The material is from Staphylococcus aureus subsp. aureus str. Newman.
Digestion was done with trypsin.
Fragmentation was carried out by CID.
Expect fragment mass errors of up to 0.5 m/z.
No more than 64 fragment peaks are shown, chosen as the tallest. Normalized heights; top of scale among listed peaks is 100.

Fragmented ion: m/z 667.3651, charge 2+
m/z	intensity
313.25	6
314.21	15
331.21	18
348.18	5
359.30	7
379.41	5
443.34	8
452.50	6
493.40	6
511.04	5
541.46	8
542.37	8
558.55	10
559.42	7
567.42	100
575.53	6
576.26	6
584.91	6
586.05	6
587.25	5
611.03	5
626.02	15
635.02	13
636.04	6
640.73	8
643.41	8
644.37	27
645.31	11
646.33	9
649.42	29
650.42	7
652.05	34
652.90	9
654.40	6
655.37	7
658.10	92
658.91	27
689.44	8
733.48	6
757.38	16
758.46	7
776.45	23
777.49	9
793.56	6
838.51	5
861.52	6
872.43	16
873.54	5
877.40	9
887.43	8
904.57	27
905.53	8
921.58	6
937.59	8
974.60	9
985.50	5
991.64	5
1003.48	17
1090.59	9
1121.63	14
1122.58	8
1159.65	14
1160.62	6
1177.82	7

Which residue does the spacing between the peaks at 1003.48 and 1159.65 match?
Gap 156.17: arginine (R), residue mass 156.10.

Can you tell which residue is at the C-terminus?
Arginine [R].

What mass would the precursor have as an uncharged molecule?
M = (m/z − 1.00728) × 2 = 1332.716 Da.

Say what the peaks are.
567.42 = y9(2+), 658.10 = p-H2O(2+), 904.57 = y7-NH3, 776.45 = y6-NH3, 331.21 = y2, 1003.48 = b9, 757.38 = b7-H2O, 314.21 = b3, 1159.65 = b10, 558.55 = y9-H2O(2+), 777.49 = y6-NH3 isotope, 542.37 = y4-NH3, 443.34 = y3-NH3, 689.44 = y5-NH3, 905.53 = y7-NH3 isotope, 313.25 = y2-H2O, 793.56 = y6, 1160.62 = b10 isotope, 921.58 = y7, 511.04 = y8(2+), 985.50 = b9-H2O

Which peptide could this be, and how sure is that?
{"AELVQSFVERR": "near certain, 99%"}

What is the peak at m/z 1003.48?
At m/z 1003.48: b9, corresponding to the first 9 residues (AELVQSFVE), charge 1+.

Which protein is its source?
Phosphate acetyltransferase (pta, P65862), residues 79 to 89.